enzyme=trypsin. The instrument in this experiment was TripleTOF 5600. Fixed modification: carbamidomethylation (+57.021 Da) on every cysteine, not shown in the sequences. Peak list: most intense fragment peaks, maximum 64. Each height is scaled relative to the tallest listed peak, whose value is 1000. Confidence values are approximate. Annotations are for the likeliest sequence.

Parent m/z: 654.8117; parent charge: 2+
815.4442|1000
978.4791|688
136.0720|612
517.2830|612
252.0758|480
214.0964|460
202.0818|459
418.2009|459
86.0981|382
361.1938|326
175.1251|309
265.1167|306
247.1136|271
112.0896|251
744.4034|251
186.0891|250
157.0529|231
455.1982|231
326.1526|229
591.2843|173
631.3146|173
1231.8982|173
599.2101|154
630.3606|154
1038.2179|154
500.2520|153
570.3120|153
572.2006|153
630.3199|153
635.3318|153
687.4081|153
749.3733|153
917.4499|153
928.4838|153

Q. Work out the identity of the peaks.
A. 418.2009 -> y(4); 517.2830 -> y(5); 630.3606 -> y(6); 744.4034 -> y(7); 815.4442 -> y(8); 202.0818 -> b(2); 500.2520 -> y(5)-NH3; 86.0981 -> imm. L/I

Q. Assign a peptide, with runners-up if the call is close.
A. SNEYANLVGGER
Probability: 99%

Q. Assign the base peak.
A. The peak at m/z 815.4442 is the ion y(8), which here means the last 8 residues (ANLVGGER), charge 1+.

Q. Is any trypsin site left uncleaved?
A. None.

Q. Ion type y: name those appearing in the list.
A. y4, y5, y6, y7 and y8.